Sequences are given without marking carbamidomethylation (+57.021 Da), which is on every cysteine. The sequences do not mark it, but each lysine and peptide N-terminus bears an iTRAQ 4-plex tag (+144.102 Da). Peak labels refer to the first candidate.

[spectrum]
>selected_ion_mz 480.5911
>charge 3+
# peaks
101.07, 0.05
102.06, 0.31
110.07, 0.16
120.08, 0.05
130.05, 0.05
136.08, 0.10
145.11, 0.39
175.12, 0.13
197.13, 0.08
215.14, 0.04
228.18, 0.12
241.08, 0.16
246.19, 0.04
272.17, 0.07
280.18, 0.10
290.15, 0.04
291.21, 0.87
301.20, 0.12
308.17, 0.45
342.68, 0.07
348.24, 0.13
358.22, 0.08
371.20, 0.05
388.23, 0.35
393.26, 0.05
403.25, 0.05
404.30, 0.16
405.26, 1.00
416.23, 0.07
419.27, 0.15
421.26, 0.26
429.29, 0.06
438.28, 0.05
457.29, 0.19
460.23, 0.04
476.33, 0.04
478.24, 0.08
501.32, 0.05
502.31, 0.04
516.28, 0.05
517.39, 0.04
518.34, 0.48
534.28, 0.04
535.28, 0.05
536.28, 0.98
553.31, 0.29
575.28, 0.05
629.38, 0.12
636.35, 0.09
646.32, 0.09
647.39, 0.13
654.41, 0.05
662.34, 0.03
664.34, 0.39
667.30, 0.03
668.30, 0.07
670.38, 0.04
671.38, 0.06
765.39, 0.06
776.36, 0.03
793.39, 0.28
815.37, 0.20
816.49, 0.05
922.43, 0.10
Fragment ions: Imm-Q (101.07), Imm-E (102.06), Imm-Y (136.08), whole tag (145.11), a1 (280.18), y1 (291.21), b1 (308.17), y2-17 (388.23), a2 (393.26), y2 (405.26), b2 (421.26), y3-17 (501.32), y3 (518.34), b3 (536.28), y4-18 (629.38), a4 (636.35), y4 (647.39), b4 (664.34), a5 (765.39), b5-17 (776.36), b5 (793.39), b6 (922.43)
Best hit: YIDQEELNK
Estimated probability: 0.99
Other contenders: none close
Chemical formula: C58[13C]6H102N14[15N]2O21
Error: -2.3 ppm
Matched intensity: 66%
Bonds covered: 8 of 8
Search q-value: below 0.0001
Observed mass: 1438.751 Da

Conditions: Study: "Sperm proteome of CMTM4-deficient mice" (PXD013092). This one is from Mus musculus. Conditions of this sample: material: sperm; itraq mix: Cmtm4 knockout and wild type. The peptides come from proteins digested with trypsin. The instrument was Q Exactive.